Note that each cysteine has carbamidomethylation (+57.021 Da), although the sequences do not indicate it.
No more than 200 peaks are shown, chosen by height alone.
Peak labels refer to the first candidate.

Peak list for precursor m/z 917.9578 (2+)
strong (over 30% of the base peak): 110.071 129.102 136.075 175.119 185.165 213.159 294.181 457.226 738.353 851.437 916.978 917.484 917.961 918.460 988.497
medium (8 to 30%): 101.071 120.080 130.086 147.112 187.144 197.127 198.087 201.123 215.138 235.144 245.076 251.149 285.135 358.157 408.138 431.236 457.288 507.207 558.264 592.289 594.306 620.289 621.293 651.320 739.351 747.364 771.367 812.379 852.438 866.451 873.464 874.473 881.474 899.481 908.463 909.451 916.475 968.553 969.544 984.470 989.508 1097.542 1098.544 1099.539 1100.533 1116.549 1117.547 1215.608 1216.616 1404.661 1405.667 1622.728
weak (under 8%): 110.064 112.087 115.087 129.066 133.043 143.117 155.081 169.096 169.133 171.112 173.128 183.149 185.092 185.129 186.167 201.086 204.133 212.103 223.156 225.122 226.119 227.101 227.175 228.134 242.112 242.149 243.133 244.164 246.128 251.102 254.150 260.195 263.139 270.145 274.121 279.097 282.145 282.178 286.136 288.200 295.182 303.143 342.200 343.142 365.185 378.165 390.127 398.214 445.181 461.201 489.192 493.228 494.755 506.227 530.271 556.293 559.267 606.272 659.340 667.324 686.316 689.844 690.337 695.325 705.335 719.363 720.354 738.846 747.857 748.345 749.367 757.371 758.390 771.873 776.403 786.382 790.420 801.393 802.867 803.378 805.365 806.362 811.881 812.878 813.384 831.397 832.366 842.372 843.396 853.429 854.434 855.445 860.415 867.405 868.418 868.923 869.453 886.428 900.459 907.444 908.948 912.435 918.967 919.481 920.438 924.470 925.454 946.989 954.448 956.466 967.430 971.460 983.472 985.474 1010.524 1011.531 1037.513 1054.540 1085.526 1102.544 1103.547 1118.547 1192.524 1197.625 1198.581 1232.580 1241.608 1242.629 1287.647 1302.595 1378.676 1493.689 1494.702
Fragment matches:
147.112,y1
294.181,y2
431.236,y3
594.306,y4
651.320,y5
738.353,y6
851.437,y7
988.497,y8
494.755,y8++
1116.549,y9
1215.608,y10
1378.676,y11
689.844,y11++
1493.689,y12
747.364,y12++
1622.728,y13
811.881,y13++
213.159,b2
342.200,b3
457.226,b4
620.289,b5
719.363,b6
984.470,b8
1097.542,b9
1241.608,b11
1404.661,b12
771.367,b13++
129.102,y1-H2O
130.086,y1-NH3
720.354,y6-H2O
971.460,y8-NH3
1098.544,y9-H2O
1099.539,y9-NH3
1197.625,y10-H2O
1198.581,y10-NH3
738.846,y12-NH3++
802.867,y13-H2O++
803.378,y13-NH3++
967.430,b8-NH3
185.165,a2
592.289,a5
908.948,prec-H2O++
909.451,prec-NH3++
173.128,int(LS-CO)
201.123,int(LS)
215.138,int(IE-CO)
223.156,int(HL-CO)
225.122,int(IE-H2O)
228.134,int(VQ)
235.144,int(YV-CO)
243.133,int(IE)
245.076,int(ED)
251.102,int(DY-CO)
251.149,int(HL)
263.139,int(YV)
279.097,int(DY)
285.135,int(HF)
358.157,int(IED)
378.165,int(DYV)
390.127,int(EDY-H2O)
408.138,int(EDY)
445.181,int(SGYH)
507.207,int(EDYV)
101.071,imm(Q)
110.071,imm(H)
120.080,imm(F)
136.075,imm(Y)
186.167,a2 isotope
286.136,int(HF) isotope
295.182,y2 isotope
621.293,b5 isotope
739.351,y6 isotope
771.873,b13++ isotope
852.438,y7 isotope
985.474,b8 isotope
989.508,y8 isotope
1100.533,y9-NH3 isotope
1117.547,y9 isotope
1118.547,y9 2nd isotope
1216.616,y10 isotope
1405.667,b12 isotope
1494.702,y12 isotope
Ranking: {"VIEDYVQHLSGYHFK": "confident"}
Mods: none | Formula: C86H123N21O24 | Error: -2.1 ppm | Backbone bonds with an ion: 13 of 14 | Taxon: Homo sapiens | Neutral mass: 1833.901 Da | Stretches of unproven order: V1-I2

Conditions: Derived from Homo sapiens. Sample conditions: run type: fraction series; strain: HCCLM3; material: cells; health: hepatocellular carcinoma; method: Q Exactive, data-dependent LC-MS/MS. Fragmented using HCD.